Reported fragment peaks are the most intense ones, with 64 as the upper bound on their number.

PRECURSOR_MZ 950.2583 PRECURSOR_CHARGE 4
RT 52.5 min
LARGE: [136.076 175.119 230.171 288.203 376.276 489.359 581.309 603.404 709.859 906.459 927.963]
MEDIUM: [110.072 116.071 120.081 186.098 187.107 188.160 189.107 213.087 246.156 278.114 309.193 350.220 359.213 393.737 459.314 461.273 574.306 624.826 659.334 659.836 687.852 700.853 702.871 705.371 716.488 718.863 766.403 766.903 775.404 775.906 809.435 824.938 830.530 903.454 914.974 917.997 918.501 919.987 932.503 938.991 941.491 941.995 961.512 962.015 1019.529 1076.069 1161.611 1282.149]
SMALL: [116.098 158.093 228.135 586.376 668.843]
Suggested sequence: (tmt)-IRAESYPDSSTLVIDVAERDDSGVYNINLK(tmt) (confidence 90%)
PTMs: a TMT 6/10/11-plex tag on the N-terminus and a TMT 6/10/11-plex tag on K30
Formula: C160[13C]8H271N41[15N]2O56
Mass error: +4.0 ppm
Source protein: Myosin-binding protein C, slow-type (Mybpc1, A0A571BEN1)
Location: 560-589
Organism: Mus musculus
Peak annotations:
- tag ion, 230.171
- y1, 376.276
- b8^2+, 581.309
- y3, 603.404
- b11-18^2+, 709.859
- Imm-Y, 136.076
- y2, 489.359
- y15^2+ isotope, 962.015
- b11^2+, 718.863
- b12^2+ isotope, 775.906
- b12-18^2+ isotope, 766.903
- b12^2+, 775.404
- y4, 716.488
- y5, 830.530
- internal-PD, 213.087
- b10-18^2+ isotope, 659.836
- b6-17, 932.503
- y15^2+, 961.512
- b8, 1161.611
- b13^2+, 824.938
- b4^2+, 350.220
- b12-18^2+, 766.403
- b10-18^2+, 659.334
- b9^2+, 624.826
- internal-YN, 278.114
- b15^2+, 938.991
- b5^2+, 393.737
- internal-NI, 228.135
- y3-17, 586.376

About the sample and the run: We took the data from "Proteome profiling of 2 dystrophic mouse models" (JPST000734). Taxonomy: Mus musculus. The sample: strain: C57BL/6 background; material: tibialis anterior muscle; health: mixed: healthy and Duchenne muscular dystrophy models; time: 80 weeks of age; multiplexed genotypes: wild type, mdx, mdx52 (3 mice each); fraction: IEF fraction 41. Protein cleavage by trypsin. Spectra were acquired by HCD fragmentation; the instrument was Q Exactive.